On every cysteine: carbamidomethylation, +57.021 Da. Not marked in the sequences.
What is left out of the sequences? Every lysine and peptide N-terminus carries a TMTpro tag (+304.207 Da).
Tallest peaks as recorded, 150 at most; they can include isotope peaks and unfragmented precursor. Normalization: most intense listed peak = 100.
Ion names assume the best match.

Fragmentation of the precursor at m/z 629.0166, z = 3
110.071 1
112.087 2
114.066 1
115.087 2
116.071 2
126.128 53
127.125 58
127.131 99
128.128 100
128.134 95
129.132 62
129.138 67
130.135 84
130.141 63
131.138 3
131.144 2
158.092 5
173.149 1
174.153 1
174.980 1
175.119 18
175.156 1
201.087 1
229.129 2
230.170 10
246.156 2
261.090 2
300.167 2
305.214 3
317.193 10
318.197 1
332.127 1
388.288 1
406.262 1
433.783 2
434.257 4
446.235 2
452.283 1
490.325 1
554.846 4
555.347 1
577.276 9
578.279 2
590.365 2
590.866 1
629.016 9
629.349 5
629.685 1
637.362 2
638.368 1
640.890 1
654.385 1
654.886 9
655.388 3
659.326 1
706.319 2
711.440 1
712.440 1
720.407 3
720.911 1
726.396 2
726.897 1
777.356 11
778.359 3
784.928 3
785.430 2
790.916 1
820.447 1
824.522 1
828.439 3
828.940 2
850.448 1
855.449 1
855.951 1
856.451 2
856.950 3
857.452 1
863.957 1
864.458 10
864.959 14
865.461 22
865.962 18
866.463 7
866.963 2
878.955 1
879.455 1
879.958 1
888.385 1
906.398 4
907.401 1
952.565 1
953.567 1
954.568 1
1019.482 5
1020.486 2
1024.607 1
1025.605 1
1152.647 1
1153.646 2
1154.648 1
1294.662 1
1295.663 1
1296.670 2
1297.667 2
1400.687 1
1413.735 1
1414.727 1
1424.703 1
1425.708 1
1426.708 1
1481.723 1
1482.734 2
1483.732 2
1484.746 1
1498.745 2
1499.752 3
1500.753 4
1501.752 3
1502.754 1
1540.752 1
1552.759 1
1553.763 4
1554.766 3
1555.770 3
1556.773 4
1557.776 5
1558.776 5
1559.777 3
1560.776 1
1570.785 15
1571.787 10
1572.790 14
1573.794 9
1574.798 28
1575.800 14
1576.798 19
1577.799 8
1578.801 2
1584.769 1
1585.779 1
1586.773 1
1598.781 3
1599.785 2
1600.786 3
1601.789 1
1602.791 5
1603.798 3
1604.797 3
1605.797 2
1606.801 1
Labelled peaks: y1 +R at 175.119; y2 +A at 246.156; y3 +A at 317.193; y4 +E at 446.235; y5 +M at 577.276; y6 +E at 706.319; y7 +A at 777.356; y8 +E at 906.398; y9 +L at 1019.482; y10++ +K at 726.396; b1 +E at 434.257; b2++ +K at 433.783; b3++ +L at 490.325; b4++ +E at 554.846; b5++ +A at 590.365; b6++ +E at 654.886; b7++ +M at 720.407; b8++ +E at 784.928; b9++ +A at 820.447; y1-NH3 at 158.092; y2-NH3 at 229.129; y3-NH3 at 300.167; y8-H2O at 888.385; a1 at 406.262; parent+++ at 629.016; internal AEM at 332.127; imm(R-NH3) at 112.087; intact tag at 305.214; reporter at 126.128; reporter at 127.125; reporter at 127.131; reporter at 128.128; reporter at 128.134; reporter at 129.132; reporter at 129.138; reporter at 130.135; reporter at 130.141; reporter at 131.138; reporter at 131.144; y3 M+1 at 318.197; b4++ M+1 at 555.347; y5 M+1 at 578.279; b5++ M+1 at 590.866; parent+++ M+1 at 629.349; parent+++ M+2 at 629.685; b6++ M+1 at 655.388; b7++ M+1 at 720.911; y10++ M+1 at 726.897; y7 M+1 at 778.359; b8++ M+1 at 785.430; y8 M+1 at 907.401; y9 M+1 at 1020.486
Proposed peptide: EKLEAEMEAAR
P(correct): 99%
Modifications: only the fixed ones; Formula: C68[13C]14H139N17[15N]4O26S; Calculated mass: 1884.0272 Da; Bonds covered: 10 of 10; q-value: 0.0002; Source protein: Paraspeckle component 1 (PSPC1, Q8WXF1); Taxon: Homo sapiens; Neutral mass: 1884.028 Da

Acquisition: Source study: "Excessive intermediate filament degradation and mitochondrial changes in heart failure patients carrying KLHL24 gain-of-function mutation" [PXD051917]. This one is from Homo sapiens. Proteolysis: trypsin. Mass spectrometer Orbitrap Exploris 480, fragmentation HCD.